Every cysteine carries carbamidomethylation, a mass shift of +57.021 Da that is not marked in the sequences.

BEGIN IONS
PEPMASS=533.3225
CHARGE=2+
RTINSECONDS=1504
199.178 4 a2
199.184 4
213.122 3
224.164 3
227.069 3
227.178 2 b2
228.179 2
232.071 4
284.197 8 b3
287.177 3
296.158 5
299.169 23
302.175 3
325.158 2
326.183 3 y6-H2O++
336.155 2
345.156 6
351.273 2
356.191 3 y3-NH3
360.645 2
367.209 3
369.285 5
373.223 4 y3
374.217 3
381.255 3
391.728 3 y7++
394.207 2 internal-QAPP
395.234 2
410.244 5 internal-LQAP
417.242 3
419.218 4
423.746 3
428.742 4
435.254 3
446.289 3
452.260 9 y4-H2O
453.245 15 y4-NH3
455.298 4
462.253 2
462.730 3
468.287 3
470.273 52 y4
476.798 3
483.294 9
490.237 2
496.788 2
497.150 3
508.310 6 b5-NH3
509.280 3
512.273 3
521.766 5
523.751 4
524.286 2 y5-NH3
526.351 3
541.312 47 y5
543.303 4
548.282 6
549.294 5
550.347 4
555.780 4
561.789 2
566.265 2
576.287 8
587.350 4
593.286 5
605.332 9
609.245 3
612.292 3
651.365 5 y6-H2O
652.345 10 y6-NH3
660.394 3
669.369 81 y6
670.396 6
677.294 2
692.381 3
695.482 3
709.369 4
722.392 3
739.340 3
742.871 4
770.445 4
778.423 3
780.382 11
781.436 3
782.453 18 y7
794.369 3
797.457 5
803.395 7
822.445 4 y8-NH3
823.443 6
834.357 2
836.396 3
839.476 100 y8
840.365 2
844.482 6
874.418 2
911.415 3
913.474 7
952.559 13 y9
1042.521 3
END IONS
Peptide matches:
#1 LLGLQAPPTR	very strong
Formula: C48H84N14O13
Cleavages seen: 7 of 9
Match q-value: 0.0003
Protein match: Eukaryotic translation initiation factor 3 subunit A (Eif3a, P23116)
Protein positions: 358-367
Cleavage: one end was not made by the enzyme

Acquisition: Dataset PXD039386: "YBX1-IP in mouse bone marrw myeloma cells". Sample species: Mus musculus. Recorded for this sample: material: bone marrow myeloma cells; treatment: immunoprecipitation with anti-YBX1 antibody; extract: YBX1 immunoprecipitate, in-gel trypsin digest. Cleavage enzyme: trypsin. The instrument in this experiment was Q Exactive HF; ions were fragmented by CID.